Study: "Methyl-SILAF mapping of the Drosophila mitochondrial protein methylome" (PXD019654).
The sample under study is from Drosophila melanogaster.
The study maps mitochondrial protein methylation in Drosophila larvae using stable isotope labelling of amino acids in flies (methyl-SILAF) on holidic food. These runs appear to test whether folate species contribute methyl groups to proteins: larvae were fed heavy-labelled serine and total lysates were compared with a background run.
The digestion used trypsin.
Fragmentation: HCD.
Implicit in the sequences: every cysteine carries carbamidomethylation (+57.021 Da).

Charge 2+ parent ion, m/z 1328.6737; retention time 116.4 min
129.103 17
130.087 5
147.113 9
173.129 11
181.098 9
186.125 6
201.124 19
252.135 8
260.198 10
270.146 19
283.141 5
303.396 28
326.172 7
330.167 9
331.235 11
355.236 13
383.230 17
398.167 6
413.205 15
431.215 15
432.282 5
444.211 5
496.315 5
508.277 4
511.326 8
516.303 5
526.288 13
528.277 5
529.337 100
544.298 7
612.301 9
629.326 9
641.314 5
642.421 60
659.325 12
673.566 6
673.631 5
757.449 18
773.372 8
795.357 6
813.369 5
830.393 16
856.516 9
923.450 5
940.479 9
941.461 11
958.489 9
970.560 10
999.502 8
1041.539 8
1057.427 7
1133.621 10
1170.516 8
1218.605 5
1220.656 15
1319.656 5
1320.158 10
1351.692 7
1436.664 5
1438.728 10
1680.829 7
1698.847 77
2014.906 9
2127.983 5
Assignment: SLETLDNGKPYSMSYNVDLPTAIK
Est. probability: 99%
Also possible: none in contention
Chemical formula: C117H186N28O40S
Theoretical neutral mass: 2655.3102 Da
Intensity explained: 82%
Bond coverage: 21 of 23
Measured neutral mass: 2655.333 Da
Termini: one end was not made by the enzyme
Stretches of unproven order: S1-L2, P10-Y11
Peak labels:
129.103 17 y_1-H2O
130.087 5 y_1-NH3
147.113 9 y_1
173.129 11 a_2
181.098 9 ?
186.125 6 internal GK
201.124 19 b_2
252.135 8 internal PTA-H2O
260.198 10 y_2
270.146 19 internal PTA
283.141 5 ?
303.396 28 ?
326.172 7 internal DLP
330.167 9 b_3
331.235 11 y_3
355.236 13 ?
383.230 17 internal LPTA
398.167 6 ?
413.205 15 b_4-H2O
431.215 15 b_4
432.282 5 y_4
444.211 5 internal TLDN
496.315 5 ?
508.277 4 ?
511.326 8 y_5-H2O
516.303 5 a_5
526.288 13 b_5-H2O
528.277 5 ?
529.337 100 y_5
544.298 7 b_5
612.301 9 ?
629.326 9 ?
641.314 5 b_6-H2O
642.421 60 y_6
659.325 12 b_6
673.566 6 ?
673.631 5 ?
757.449 18 y_7
773.372 8 b_7
795.357 6 ?
813.369 5 b_8-NH3
830.393 16 b_8
856.516 9 y_8
923.450 5 ?
940.479 9 b_9-H2O
941.461 11 b_9-NH3
958.489 9 b_9
970.560 10 y_9
999.502 8 y_18++
1041.539 8 ?
1057.427 7 ?
1133.621 10 y_10
1170.516 8 ?
1218.605 5 b_11
1220.656 15 y_11
1319.656 5 prec-H2O++
1320.158 10 prec-NH3++
1351.692 7 y_12
1436.664 5 ?
1438.728 10 y_13
1680.829 7 y_15-H2O
1698.847 77 y_15
2014.906 9 b_18
2127.983 5 b_19